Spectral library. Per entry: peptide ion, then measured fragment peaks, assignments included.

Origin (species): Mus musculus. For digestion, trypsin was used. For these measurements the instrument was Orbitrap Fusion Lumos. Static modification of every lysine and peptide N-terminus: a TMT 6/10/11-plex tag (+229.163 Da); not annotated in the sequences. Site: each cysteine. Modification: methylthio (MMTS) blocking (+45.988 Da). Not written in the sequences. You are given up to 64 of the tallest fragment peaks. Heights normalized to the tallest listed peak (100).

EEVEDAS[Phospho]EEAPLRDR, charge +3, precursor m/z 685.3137
[652.654,100] [parent-H3PO4+++]
[563.285,22] [y10-H3PO4++]
[831.392,15] [b5]
[364.214,10] [y6++]
[891.420,8] [b14-H3PO4++]
[175.119,7] [y1]
[646.651,5]
[899.915,5]
[639.357,5] [y5-NH3]
[428.735,4] [y7++]
[536.753,4]
[716.365,4] [b4]
[488.255,4] [b2]
[587.323,4] [b3]
[550.750,3]
[1229.534,3] [b9-H3PO4]
[658.657,3]
[328.695,3] [y5++]
[899.414,2]
[320.182,2] [y5-NH3++]
[799.375,2] [y14-H3PO4++]
[615.271,2]
[710.393,2] [y6-NH3]
[652.320,2]
[620.799,2] [y11-H3PO4++]
[493.256,2] [y8++]
[178.323,2]
[359.212,2] [b1]
[1100.491,2] [b8-H3PO4]
[839.436,2] [y7-NH3]
[656.383,1] [y5]
[971.450,1] [b7-H3PO4]
[734.854,1] [y13-H3PO4++]
[230.170,1] [whole tag]
[951.451,1]
[527.747,1]
P(correct): 99%